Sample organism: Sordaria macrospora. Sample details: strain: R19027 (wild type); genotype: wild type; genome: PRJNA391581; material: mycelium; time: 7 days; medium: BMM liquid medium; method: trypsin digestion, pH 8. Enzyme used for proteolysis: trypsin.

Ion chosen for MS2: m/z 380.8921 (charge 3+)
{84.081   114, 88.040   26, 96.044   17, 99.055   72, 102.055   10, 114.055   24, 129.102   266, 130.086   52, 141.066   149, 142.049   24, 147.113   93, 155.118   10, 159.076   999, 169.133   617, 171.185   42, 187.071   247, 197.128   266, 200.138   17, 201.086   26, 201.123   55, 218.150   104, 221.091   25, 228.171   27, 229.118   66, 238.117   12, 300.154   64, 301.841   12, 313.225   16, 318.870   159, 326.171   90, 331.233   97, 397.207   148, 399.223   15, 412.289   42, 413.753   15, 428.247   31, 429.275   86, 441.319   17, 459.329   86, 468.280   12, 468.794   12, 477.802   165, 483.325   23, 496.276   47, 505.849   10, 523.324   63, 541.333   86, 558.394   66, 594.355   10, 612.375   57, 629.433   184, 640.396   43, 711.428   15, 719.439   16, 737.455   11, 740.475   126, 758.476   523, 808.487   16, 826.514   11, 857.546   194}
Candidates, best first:
- DAPVEAVKIAK	confident, 99%
Mods: none
Elemental formula: C51H89N13O16
Calculated mass: 1139.6550 Da
Precursor mass error: -0.5 ppm
Explained intensity: 85%
Bond coverage: 9 of 10
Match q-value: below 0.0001
Precursor neutral mass: 1139.654 Da
Order taken from the database: D1-A2
Identified fragments: 84.08 immonium K-NH3, 88.04 a1, 102.06 immonium E, 129.10 y1-H2O, 130.09 y1-NH3, 147.11 y1, 159.08 a2, 169.13 int. PV-CO, 187.07 b2, 197.13 int. PV, 200.14 y2-H2O, 201.09 int. EA, 201.12 y2-NH3, 218.15 y2, 228.17 int. VK, 229.12 int. VE, 300.15 int. VEA, 313.23 y3-H2O, 318.87 y9+++, 326.17 int. PVE, 331.23 y3, 397.21 b8-NH3++, 399.22 int. VEAV, 412.29 int. AVKI, 428.25 int. EAVK, 429.28 y8++, 441.32 y4-H2O, 459.33 y4, 468.79 y9-H2O++, 477.80 y9++, 496.28 int. PVEAV, 558.39 y5, 629.43 y6, 758.48 y7, 857.55 y8